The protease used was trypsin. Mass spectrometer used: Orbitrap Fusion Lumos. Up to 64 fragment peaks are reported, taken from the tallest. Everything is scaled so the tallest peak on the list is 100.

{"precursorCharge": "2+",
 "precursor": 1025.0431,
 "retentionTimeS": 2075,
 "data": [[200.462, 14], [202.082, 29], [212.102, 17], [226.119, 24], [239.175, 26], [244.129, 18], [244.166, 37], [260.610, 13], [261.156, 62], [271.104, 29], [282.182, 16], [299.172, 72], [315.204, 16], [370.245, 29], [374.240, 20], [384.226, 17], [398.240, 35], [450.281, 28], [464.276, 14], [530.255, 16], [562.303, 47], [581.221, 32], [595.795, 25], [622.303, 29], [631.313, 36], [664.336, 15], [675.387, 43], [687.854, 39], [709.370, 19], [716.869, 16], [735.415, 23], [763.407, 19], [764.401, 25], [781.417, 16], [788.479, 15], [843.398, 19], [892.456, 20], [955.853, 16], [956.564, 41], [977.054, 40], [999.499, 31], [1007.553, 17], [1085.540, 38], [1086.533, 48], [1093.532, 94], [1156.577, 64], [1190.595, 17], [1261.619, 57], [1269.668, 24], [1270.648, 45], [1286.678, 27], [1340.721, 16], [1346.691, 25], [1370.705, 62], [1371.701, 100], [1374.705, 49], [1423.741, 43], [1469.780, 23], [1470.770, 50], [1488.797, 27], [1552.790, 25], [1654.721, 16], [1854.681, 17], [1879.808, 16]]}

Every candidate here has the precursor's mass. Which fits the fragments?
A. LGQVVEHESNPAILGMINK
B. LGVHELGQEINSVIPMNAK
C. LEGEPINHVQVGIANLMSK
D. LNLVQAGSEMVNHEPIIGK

Answer: A

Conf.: 0.99
Interpreted peaks:
- SN internal, 202.082
- NP internal, 212.102
- y2-NH3, 244.129
- y2, 261.156
- PAI internal, 282.182
- b3, 299.172
- a4, 370.245
- y3, 374.240
- GQVV internal, 384.226
- b4, 398.240
- y5, 562.303
- b11++, 595.795
- b12-H2O++, 622.303
- b12++, 631.313
- y6, 675.387
- b13++, 687.854
- a7, 735.415
- b7, 763.407
- b15-NH3++, 764.401
- y7, 788.479
- b8, 892.456
- y9, 956.564
- b10, 1093.532
- b12, 1261.619
- y12, 1286.678
- b13, 1374.705
- y13, 1423.741
- b14-H2O, 1469.780
- b14-NH3, 1470.770
- y14, 1552.790